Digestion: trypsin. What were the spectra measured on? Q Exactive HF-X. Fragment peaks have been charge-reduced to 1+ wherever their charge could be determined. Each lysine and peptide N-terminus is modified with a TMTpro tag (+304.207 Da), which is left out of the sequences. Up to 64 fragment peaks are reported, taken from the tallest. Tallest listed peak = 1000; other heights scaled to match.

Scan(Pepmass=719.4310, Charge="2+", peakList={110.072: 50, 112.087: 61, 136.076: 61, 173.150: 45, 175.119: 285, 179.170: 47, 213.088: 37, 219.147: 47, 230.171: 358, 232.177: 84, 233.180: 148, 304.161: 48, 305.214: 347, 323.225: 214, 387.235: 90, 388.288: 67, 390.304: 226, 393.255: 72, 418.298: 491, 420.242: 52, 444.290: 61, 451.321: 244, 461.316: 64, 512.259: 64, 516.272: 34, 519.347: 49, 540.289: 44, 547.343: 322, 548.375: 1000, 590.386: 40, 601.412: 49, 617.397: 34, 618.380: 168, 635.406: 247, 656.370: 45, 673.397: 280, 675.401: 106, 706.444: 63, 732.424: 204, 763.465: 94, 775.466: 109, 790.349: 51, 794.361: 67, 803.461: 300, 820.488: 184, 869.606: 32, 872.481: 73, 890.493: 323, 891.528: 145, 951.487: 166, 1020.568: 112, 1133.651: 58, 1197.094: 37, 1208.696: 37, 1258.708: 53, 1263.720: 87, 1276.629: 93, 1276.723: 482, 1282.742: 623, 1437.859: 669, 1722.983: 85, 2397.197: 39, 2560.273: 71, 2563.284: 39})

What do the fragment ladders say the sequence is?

The precursor, m/z 719.4310 with charge state 2+, has neutral mass 1436.847 Da.

Start at 19.018 (water plus a proton) and follow the y series from the C-terminus:
y1 451.321: +432.303 = K(+304.21)
y2 548.375: +97.054 = P
y3 635.406: +87.031 = S
y4 706.444: +71.038 = A
y5 763.465: +57.021 = G
y6 820.488: +57.023 = G
y7 891.528: +71.040 = A
y8 1020.568: +129.040 = E
From: last y ion; to: whole peptide (MH+); difference: 417.29 = L/I with the terminal +304.21

b series from the N-terminal end, starting value H+ (1.007):
b1 418.298: +417.291 = L/I with the terminal +304.21
b2 547.343: +129.045 = E
b3 618.380: +71.037 = A
b4 675.401: +57.021 = G
b5 732.424: +57.023 = G
b6 803.461: +71.037 = A
b7 890.493: +87.032 = S
Between the last b ion and the whole peptide (MH+ - H2O): 529.35 = a gap, perhaps K(+304.21) + P

The peptide comes out as LEAGGASPK, calculated mass 1436.848 Da. The steps do not tell L from I, so the letters chosen there are not shown by the ladders.

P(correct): 0.99
Explained peaks:
y1	451.321
y2	548.375
y3	635.406
y4	706.444
y5	763.465
y6	820.488
y7	891.528
y8	1020.568
b1	418.298
b2	547.343
b3	618.380
b4	675.401
b5	732.424
b6	803.461
b7	890.493
y3-H2O	617.397
b7-H2O	872.481
a1	390.304
a2	519.347
a3	590.386
a6	775.466
precursor	1437.859
cleaved tag	305.214